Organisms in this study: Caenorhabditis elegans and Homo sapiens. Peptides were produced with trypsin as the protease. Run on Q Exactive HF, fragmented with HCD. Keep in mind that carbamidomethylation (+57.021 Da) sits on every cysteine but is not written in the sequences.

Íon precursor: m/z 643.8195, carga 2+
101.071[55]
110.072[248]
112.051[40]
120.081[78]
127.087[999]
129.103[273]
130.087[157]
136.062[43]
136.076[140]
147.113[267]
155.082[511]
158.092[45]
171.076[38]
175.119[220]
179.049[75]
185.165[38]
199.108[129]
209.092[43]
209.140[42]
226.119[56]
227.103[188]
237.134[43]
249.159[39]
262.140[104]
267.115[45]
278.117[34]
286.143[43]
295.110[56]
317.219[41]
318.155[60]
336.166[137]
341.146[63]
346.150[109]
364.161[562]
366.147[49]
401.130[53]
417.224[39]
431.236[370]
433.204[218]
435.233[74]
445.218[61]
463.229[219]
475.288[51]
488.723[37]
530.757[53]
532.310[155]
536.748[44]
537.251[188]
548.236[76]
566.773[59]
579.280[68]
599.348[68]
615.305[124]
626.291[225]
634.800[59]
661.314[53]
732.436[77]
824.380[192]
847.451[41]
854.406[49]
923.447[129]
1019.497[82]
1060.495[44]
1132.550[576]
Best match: GPP[+15.9949]GDDSIGGTGIK
Certainty: high
Modifications: oxidation on P3
Chemical formula: C53H87N15O22
Matched intensity: 40%
Measured neutral mass: 1285.624 Da
Residues the ladder does not order: G4-D5, D6-I8, G10-T11, G12-I13
Interpreted peaks: 127.087 = a2, 129.103 = y1-H2O, 130.087 = y1-NH3, 147.113 = y1, 155.082 = b2, 317.219 = y3, 401.130 = internal P[+15.9949]GDD, 475.288 = y5, 532.310 = y6, 566.773 = y12^2+, 615.305 = y13^2+, 847.451 = y9, 1019.497 = y11, 1132.550 = y12